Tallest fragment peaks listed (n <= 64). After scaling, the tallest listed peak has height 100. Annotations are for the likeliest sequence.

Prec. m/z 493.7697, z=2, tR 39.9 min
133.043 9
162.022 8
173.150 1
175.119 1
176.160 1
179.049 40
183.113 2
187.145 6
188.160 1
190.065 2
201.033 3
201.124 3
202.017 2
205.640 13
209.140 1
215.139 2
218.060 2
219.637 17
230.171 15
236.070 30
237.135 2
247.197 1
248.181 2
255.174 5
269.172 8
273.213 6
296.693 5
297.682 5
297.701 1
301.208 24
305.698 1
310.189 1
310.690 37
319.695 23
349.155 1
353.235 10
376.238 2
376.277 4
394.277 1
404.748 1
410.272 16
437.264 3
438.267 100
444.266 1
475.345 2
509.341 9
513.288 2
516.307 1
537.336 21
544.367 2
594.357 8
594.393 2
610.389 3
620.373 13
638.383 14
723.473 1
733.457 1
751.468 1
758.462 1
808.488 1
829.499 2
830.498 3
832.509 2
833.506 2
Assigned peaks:
  179.049 y1
  236.070 y2
  349.155 y3
  301.208 b1
  438.267 b2
  537.336 b3
  638.383 b4
  319.695 b4++
  751.468 b5
  376.238 b5++
  808.488 b6
  404.748 b6++
  218.060 y2-H2O
  620.373 b4-H2O
  310.690 b4-H2O++
  733.457 b5-H2O
  273.213 a1
  410.272 a2
  509.341 a3
  610.389 a4
  723.473 a5
  183.113 int(VT-H2O)
  187.145 int(TL-CO)
  201.124 int(VT)
  209.140 int(HV-CO)
  215.139 int(TL)
  237.135 int(HV)
  133.043 immonium C(cam)
  230.171 whole tag
Suggested sequence: (tmt)-AHVTLGC(cam)
How sure: near certain, 98%
Alternatives: -
Source protein: 2',3'-cyclic-nucleotide 3'-phosphodiesterase (Cnp, P16330)
Protein positions: 328-334
Species: Mus musculus
Residues the ladder does not order: none

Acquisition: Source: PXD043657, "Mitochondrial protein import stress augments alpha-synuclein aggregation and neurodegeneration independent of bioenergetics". The material is from Mus musculus. Experimental condition: material: spinal cord, Triton X-100 insoluble fraction; extract: 0.5% Triton X-100 insoluble fraction. The digesting enzyme was trypsin. The instrument in this experiment was Orbitrap Fusion Lumos.